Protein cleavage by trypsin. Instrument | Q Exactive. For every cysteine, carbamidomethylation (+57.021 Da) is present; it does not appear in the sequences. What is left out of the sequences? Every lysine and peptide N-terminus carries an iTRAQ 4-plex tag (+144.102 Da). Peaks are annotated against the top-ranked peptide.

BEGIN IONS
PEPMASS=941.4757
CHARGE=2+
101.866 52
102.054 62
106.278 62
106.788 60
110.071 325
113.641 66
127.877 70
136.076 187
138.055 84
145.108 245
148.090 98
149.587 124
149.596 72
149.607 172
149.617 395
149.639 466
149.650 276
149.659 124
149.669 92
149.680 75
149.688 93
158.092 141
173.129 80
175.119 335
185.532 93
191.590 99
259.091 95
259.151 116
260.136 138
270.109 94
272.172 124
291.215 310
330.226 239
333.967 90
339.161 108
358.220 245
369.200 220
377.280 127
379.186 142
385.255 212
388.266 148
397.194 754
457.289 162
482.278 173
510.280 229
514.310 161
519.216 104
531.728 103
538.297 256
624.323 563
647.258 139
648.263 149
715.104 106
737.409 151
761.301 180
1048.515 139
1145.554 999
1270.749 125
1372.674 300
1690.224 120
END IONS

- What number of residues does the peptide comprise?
  The peptide is 15 residues long.

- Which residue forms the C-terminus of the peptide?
  That is arginine (R).

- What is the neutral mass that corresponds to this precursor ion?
  Take the m/z, subtract 1.00728, multiply what remains by 2, and you get 1880.937 Da.

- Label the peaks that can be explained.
  110.071: immonium H | 145.108: whole tag | 158.092: y1-NH3+ | 175.119: y1+ | 260.136: b1+ | 369.200: a2+ | 379.186: b2-H2O+ | 385.255: y3+ | 397.194: b2+ | 482.278: a3+ | 510.280: b3+ | 624.323: b4+ | 647.258: internal PGFCGQ | 737.409: b5+ | 1048.515: y9+ | 1145.554: y10+ | 1372.674: y12+

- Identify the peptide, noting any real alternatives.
  DHINLPGFCGQNPLR, probability 0.99

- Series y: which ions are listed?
  y1, y3, y9, y10 and y12.

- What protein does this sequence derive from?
  Purine nucleoside phosphorylase (Pnp, P23492), residues 134 to 148 (shared; other genes: 2).

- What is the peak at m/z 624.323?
  The signal at m/z 624.323 corresponds to b4+, namely the first 4 residues (DHIN), charge 1+.

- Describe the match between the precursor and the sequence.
  m/z (calc) = 941.4791; error = -3.7 ppm.